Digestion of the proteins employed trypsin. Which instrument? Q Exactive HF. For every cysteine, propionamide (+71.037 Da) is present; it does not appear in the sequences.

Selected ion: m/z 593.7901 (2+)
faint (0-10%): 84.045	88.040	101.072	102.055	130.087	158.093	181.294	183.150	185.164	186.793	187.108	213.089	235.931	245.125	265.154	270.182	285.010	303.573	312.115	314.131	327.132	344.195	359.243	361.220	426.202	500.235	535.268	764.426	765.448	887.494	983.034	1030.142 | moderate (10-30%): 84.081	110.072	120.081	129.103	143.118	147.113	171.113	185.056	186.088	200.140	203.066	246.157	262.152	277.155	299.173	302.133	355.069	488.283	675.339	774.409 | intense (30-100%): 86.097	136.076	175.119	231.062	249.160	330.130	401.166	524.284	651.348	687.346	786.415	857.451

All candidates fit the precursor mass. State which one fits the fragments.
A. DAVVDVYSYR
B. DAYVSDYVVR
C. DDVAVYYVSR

C = DDVAVYYVSR.

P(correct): 0.99
What each peak is:
mz,ion
175.119,y1+
262.152,y2+
361.220,y3+
524.284,y4+
687.346,y5+
786.415,y6+
857.451,y7+
231.062,b2+
330.130,b3+
401.166,b4+
500.235,b5+
158.093,y1-NH3+
245.125,y2-NH3+
344.195,y3-NH3+
88.040,a1+
203.066,a2+
302.133,a3+
143.118,internal-VA-CO
171.113,internal-VA
187.108,internal-VS
270.182,internal-VAV
327.132,internal-YY
426.202,internal-VYY
136.076,imm(Y)